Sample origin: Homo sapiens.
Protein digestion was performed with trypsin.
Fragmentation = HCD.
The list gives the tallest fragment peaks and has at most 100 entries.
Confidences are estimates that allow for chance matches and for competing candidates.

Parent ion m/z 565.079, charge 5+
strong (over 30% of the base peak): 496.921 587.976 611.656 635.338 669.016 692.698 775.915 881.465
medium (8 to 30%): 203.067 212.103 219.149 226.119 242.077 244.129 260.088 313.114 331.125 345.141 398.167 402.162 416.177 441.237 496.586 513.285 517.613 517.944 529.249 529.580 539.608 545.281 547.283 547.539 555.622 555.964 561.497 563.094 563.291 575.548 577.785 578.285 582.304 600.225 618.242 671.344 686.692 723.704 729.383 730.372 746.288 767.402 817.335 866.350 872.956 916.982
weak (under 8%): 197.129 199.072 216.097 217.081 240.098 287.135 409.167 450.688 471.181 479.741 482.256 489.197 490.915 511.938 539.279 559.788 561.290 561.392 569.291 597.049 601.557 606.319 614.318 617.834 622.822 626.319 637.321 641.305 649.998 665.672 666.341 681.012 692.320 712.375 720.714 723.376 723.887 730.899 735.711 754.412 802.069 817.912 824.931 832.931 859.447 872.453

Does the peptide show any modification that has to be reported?
Yes. On the peptide: carbamidomethylation on C16.

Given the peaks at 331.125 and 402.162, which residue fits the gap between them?
The observed gap, 71.037, agrees with the residue mass of alanine (A), 71.037.

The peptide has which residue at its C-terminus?
K (lysine).

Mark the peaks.
775.915 → y13++
517.613 → y13+++
832.931 → y14++
555.622 → y14+++
881.465 → y15++
587.976 → y15+++
916.982 → y16++
611.656 → y16+++
635.338 → y17+++
669.016 → y18+++
692.698 → y19+++
203.067 → b2+
260.088 → b3+
331.125 → b4+
402.162 → b5+
489.197 → b6+
618.242 → b7+
746.288 → b8+
817.335 → b9+
767.402 → y13-NH3++
872.453 → y15-H2O++
872.956 → y15-NH3++
242.077 → b3-H2O+
313.114 → b4-H2O+
471.181 → b6-H2O+
600.225 → b7-H2O+
199.072 → SE-H2O internal
212.103 → PN internal
216.097 → SGA internal
217.081 → SE internal
226.119 → ATA-H2O internal
244.129 → ATA internal
287.135 → SGAA internal
345.141 → SEQ internal
416.177 → ASEQ internal
517.944 → y13+++ isotope

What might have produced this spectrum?
- DSGAASEQATAAPNPC[Carbamidomethyl]SSSSRTTRRKK, 99%

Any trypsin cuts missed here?
4, namely after R21, R24, R25 and K26.

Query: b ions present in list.
b2, b3, b4, b5, b6, b7, b8 and b9.

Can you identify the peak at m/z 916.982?
Peak m/z 916.982 -> y16++: the last 16 residues (APNPCSSSSRTTRRKK), charge 2+.

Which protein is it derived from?
Lipase maturation factor 2 (LMF2, Q9BU23), residues 681 to 707.